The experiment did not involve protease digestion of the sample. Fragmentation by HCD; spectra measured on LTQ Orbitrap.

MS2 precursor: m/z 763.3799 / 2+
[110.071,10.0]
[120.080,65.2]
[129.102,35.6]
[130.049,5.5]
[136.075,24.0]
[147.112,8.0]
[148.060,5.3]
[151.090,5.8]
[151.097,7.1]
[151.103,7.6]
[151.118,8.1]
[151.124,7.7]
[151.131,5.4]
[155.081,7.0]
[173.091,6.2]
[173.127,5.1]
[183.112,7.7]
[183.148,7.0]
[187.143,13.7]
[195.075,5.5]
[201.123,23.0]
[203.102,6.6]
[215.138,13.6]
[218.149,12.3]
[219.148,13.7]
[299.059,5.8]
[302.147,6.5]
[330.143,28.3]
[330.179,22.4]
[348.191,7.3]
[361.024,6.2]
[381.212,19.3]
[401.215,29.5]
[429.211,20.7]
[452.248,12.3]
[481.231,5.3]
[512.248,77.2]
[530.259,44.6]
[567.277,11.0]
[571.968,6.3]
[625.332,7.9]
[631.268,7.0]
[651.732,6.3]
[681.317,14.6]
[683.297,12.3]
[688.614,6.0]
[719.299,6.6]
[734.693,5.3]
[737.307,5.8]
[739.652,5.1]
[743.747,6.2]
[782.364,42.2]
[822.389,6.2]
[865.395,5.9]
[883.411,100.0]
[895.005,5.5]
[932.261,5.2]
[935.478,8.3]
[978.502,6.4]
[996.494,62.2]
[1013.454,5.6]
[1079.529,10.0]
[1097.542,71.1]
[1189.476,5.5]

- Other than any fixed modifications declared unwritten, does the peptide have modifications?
  Yes. The peptide carries the following: cyclisation to pyroglutamate on the N-terminus.

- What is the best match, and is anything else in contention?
  [Gln->pyro-Glu]-QAFVTLTTNDAYAK
How sure: 0.99

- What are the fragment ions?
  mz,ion
883.411,y8
512.248,b5-H2O
1097.542,y10
120.080,F immonium
996.494,y9
530.259,b5
782.364,y7
129.102,y1-H2O
401.215,a4
330.143,b3
136.075,Y immonium
201.123,y2-NH3
330.179,internal-FVT-H2O
429.211,b4
381.212,y3
681.317,y6
187.143,internal-TL-CO
215.138,internal-TL
452.248,y4
218.149,y2
567.277,y5
1079.529,y10-H2O
147.112,y1
625.332,b6-H2O
348.191,internal-FVT
155.081,a2
203.102,internal-TT
302.147,a3
865.395,y8-H2O

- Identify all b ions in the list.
  b3, b4 and b5.

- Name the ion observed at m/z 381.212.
  Peak m/z 381.212 -> y3: the last 3 residues (YAK), charge 1+.